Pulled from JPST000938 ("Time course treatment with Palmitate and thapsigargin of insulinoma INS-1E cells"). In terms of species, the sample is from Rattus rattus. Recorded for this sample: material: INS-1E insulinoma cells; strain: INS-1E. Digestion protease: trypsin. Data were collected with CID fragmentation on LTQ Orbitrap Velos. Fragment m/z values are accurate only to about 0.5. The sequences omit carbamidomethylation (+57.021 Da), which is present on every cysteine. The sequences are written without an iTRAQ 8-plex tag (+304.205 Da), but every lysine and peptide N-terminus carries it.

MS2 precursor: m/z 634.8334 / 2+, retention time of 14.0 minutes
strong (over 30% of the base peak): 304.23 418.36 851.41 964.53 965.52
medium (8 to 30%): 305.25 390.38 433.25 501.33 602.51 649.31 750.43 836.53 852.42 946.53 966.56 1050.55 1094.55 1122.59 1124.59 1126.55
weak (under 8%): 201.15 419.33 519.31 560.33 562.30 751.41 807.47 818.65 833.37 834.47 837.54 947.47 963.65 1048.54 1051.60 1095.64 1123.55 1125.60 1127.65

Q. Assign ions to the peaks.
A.
* 304.23 = y2+
* 433.25 = y3+
* 562.30 = y4+
* 649.31 = y5+
* 750.43 = y6+
* 851.41 = y7+
* 418.36 = b1+
* 519.31 = b2+
* 836.53 = b5+
* 1094.55 = b7+
* 833.37 = y7-H2O+
* 501.33 = b2-H2O+
* 602.51 = b3-H2O+
* 390.38 = a1+
* 419.33 = b1+ iso1
* 751.41 = y6+ iso1
* 837.54 = b5+ iso1
* 852.42 = y7+ iso1
* 1095.64 = b7+ iso1

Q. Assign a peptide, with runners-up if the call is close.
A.
1) LTTSEEER, 0.99

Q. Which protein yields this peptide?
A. TP53-binding protein 1 (Tp53bp1, F1M842, Rattus norvegicus), residues 1670 to 1677 (shared; other genes: 1).

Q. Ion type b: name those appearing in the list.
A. b1, b2, b5 and b7.